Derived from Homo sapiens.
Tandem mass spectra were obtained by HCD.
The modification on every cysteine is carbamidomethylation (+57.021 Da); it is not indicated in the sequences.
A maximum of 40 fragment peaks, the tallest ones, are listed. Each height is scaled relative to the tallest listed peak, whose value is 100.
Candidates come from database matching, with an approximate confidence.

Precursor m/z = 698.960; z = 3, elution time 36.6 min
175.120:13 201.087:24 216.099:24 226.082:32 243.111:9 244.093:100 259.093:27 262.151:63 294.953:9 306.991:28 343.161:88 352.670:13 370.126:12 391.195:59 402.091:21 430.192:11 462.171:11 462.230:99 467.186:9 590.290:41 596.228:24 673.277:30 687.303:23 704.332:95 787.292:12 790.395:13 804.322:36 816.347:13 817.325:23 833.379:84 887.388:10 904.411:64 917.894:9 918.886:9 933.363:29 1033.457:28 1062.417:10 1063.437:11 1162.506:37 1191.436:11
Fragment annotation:
244.093 → b2
462.230 → y4
704.332 → y6
343.161 → b3
833.379 → y7
904.411 → y8
262.151 → y2
391.195 → y3
590.290 → y5
1162.506 → y10
804.322 → b7
226.082 → b2-H2O
673.277 → b6
933.363 → b8
1033.457 → y9
259.093 → internal EE
216.099 → a2
201.087 → internal EA
687.303 → y6-NH3
816.347 → y7-NH3
352.670 → y6 2+
175.120 → y1
787.292 → b7-NH3
1191.436 → b10
430.192 → b4
1062.417 → b9
887.388 → y8-NH3
243.111 → internal NQ
Ranking:
* NEVSENMEEEAENQAESR (confidence 90%)
Mods: none
Calculated monoisotopic mass: 2093.8444 Da
Protein: Nuclear autoantigenic sperm protein (NASP, P49321)
Location: 753-770
Precursor neutral mass: 2093.858 Da
Order not fixed by the main ion series: N1-E2, E5-N6